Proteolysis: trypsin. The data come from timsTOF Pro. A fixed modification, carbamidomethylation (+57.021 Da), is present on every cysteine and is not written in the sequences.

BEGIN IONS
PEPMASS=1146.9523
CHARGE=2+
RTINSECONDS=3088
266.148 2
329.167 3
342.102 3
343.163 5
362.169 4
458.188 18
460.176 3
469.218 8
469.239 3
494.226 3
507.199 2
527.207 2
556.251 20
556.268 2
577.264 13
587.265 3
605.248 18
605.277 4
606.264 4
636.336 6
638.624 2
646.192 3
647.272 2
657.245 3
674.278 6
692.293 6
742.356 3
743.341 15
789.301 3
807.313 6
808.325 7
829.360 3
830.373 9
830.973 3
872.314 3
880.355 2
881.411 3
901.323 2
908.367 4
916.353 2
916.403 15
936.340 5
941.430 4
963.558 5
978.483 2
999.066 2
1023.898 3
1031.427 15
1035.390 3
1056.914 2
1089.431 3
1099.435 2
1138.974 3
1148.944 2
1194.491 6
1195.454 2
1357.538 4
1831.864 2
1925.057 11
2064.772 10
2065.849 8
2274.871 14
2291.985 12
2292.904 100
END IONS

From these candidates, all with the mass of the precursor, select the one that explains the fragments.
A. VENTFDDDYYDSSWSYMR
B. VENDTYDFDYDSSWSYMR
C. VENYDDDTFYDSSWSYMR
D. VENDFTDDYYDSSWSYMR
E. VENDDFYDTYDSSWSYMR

The answer is D. Series b and y, matched ions: 11 for A, 10 for B, 9 for C, 13 for D and 10 for E.

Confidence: 0.99
Ions assigned:
m/z 556.25: y4
m/z 458.19: b4
m/z 605.25: b5
m/z 1031.43: y8
m/z 916.40: y7
m/z 2064.77: y16
m/z 469.22: y3
m/z 1194.49: y9
m/z 936.34: b8
m/z 343.16: b3
m/z 1357.54: y10
m/z 829.36: y6
m/z 1023.90: y16-H2O++
m/z 1099.44: b9